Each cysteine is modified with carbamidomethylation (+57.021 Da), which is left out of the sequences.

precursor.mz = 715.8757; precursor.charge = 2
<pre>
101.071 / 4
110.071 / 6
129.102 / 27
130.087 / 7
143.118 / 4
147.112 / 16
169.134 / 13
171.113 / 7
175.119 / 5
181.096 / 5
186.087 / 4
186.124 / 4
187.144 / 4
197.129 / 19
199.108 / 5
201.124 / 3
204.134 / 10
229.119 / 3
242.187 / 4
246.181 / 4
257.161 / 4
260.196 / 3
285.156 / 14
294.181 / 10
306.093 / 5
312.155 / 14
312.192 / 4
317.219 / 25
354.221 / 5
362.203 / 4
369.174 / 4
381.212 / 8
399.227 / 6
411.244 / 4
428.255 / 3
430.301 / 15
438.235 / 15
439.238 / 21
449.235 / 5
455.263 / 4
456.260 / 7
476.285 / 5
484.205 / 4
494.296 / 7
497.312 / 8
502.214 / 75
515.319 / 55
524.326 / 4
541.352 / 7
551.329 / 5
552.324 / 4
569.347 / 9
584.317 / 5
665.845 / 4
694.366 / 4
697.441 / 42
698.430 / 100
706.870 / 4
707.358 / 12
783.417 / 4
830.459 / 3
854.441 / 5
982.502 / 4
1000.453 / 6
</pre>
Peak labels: none made
Possible peptides: no confident match
Measured neutral mass: 1429.737 Da

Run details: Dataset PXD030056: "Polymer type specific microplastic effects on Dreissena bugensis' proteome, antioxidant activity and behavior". The material is from Dreissena rostriformis bugensis. The sample: material: digestive gland. The digesting enzyme was trypsin. Source instrument: Q Exactive HF-X.